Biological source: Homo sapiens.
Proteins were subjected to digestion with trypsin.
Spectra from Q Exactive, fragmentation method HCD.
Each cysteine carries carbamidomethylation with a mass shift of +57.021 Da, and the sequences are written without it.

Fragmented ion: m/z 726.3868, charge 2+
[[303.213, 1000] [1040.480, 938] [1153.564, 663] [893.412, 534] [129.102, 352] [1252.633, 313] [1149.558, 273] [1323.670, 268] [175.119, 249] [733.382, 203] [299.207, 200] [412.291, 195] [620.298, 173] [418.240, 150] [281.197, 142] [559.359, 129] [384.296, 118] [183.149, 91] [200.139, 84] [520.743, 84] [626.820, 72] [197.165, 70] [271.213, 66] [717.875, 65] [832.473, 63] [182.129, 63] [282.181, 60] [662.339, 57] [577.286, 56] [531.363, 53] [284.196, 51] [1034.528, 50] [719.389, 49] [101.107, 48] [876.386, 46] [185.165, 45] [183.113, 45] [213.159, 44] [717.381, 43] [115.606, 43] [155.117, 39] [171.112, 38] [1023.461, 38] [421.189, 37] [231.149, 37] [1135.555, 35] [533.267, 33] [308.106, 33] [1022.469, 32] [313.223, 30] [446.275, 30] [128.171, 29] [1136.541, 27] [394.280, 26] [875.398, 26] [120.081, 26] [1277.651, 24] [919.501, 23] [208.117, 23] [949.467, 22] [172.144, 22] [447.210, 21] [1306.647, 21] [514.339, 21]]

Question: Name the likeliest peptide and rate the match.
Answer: {"KAVLFCLSDDKR": 0.99}

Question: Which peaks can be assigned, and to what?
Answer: a(1) at 101.107, immonium F at 120.081, int. AV at 171.112, a(2) at 172.144, y(1) at 175.119, b(2)-H2O at 182.129, b(2)-NH3 at 183.113, int. VL-CO at 185.165, b(2) at 200.139, int. VL at 213.159, a(3) at 271.213, b(3)-H2O at 281.197, b(3)-NH3 at 282.181, int. AVL at 284.196, b(3) at 299.207, y(2) at 303.213, int. FC at 308.106, a(4) at 384.296, b(4)-H2O at 394.280, b(4) at 412.291, y(3) at 418.240, int. LFC at 421.189, y(7)++ at 447.210, y(8)++ at 520.743, a(5) at 531.363, y(4) at 533.267, b(5) at 559.359, y(9)++ at 577.286, y(5) at 620.298, y(10)++ at 626.820, y(11)++ at 662.339, p-H2O++ at 717.381, p-NH3++ at 717.875, b(6) at 719.389, y(6) at 733.382, b(7) at 832.473, y(7)-H2O at 875.398, y(7)-NH3 at 876.386, y(7) at 893.412, b(8) at 919.501, y(8)-H2O at 1022.469, y(8)-NH3 at 1023.461, b(9) at 1034.528, y(8) at 1040.480, y(9)-H2O at 1135.555, y(9)-NH3 at 1136.541, b(10) at 1149.558, y(9) at 1153.564, y(10) at 1252.633, b(11) at 1277.651, y(11)-NH3 at 1306.647, y(11) at 1323.670